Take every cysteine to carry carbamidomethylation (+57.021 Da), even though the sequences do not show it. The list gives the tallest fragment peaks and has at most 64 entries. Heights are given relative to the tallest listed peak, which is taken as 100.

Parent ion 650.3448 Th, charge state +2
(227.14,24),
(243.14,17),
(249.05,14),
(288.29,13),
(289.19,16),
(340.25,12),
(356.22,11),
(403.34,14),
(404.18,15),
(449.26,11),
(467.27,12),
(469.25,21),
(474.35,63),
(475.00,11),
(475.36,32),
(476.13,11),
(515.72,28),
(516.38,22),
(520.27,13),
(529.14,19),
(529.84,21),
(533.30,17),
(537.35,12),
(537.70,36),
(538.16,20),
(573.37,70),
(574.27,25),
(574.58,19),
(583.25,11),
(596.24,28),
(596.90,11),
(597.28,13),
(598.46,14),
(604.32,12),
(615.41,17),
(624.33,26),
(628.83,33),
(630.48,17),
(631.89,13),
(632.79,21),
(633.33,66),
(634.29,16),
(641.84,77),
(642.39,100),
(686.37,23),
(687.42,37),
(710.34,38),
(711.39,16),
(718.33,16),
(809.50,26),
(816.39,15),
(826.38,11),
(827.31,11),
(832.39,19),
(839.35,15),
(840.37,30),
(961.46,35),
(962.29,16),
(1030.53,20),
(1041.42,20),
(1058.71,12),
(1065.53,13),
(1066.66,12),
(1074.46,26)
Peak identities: 243.14 -> b2 | 289.19 -> y3 | 340.25 -> b3-NH3 | 403.34 -> y4 | 467.27 -> b4-H2O | 474.35 -> y5 | 573.37 -> y6 | 574.27 -> y6+i | 596.24 -> b5-H2O | 641.84 -> prec-H2O(2+) | 686.37 -> y7 | 710.34 -> b6-NH3 | 711.39 -> b6-NH3+i | 809.50 -> b7-NH3 | 826.38 -> b7 | 1065.53 -> b10-NH3
ID: ELNQEIVANAAK
P(correct): 99%
Mods: none
Formula: C55H94N16O20
Monoisotopic mass: 1298.6830 Da
Error: -6.1 ppm
Intensity explained: 31%
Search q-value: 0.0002
Source protein: Cilia- and flagella-associated protein 58 central coiled coil domain-containing protein (AB1Y20_010610, A0AB34IP63)
Organism: Prymnesium parvum

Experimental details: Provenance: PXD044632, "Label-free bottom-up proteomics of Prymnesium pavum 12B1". Taxonomy: Prymnesium parvum. Recorded for this sample: strain: 12B1; material: lyophilized cell pellet; extract: tryptic peptides (urea/SDS lysate). Digestion of the proteins employed trypsin. Mass spectrometer Orbitrap Fusion, fragmentation CID. MS2 resolution: low (0.5 m/z tolerance).